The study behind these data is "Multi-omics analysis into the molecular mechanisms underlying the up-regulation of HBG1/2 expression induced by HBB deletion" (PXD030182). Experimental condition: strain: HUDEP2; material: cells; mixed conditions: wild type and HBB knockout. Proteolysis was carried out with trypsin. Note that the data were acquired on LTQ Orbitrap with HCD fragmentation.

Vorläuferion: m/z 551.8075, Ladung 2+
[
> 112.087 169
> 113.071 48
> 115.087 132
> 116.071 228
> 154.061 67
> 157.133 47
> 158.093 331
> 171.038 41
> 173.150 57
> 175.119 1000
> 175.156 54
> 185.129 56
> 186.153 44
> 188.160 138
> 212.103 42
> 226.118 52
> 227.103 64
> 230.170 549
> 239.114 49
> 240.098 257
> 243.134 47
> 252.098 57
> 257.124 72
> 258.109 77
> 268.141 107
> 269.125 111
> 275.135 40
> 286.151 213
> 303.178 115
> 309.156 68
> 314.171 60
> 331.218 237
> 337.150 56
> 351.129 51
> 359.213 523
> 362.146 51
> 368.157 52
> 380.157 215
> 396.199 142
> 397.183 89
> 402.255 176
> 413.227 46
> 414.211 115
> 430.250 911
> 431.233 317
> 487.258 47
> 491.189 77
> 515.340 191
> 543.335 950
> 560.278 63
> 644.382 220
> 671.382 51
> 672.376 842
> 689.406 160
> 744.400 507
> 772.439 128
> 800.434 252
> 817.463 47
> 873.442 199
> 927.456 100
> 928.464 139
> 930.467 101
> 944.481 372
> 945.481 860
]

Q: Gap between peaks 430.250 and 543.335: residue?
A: That is a gap of 113.085, so it matches leucine or isoleucine (L/I) (residue mass 113.084).

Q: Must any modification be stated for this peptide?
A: Yes; a TMT 6/10/11-plex tag on the N-terminus.

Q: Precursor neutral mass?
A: It comes to 1101.600 Da, via (m/z − 1.00728) × 2.

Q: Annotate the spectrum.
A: 112.087 (Imm-R-NH3); 157.133 (int. AL-CO); 158.093 (y1-NH3+); 175.119 (y1+); 185.129 (int. AL); 230.170 (intact tag); 240.098 (int. EQ-H2O); 243.134 (int. LE); 257.124 (int. QQ); 258.109 (int. EQ); 286.151 (y2-NH3+); 303.178 (y2+); 314.171 (int. ALE); 331.218 (a1+); 359.213 (b1+); 402.255 (a2+); 413.227 (y3-H2O+); 414.211 (y3-NH3+); 430.250 (b2+); 431.233 (y3+); 515.340 (a3+); 543.335 (b3+); 560.278 (y4+); 644.382 (a4+); 672.376 (b4+); 744.400 (y6+); 772.439 (a5+); 800.434 (b5+)

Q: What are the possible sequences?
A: {"[TMT6plex]-EALEQQR": 0.99}

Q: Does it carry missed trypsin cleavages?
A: Zero missed sites.

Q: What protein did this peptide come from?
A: SWI/SNF complex subunit SMARCC1 (SMARCC1, Q92922), residues 926 to 932; it is shared, with other genes numbering 1.

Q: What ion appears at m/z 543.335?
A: The peak at m/z 543.335 belongs to b3+, i.e. the first 3 residues (EAL), charge 1+.

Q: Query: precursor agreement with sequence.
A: Calculated m/z 551.8063 implies an error of +2.1 ppm.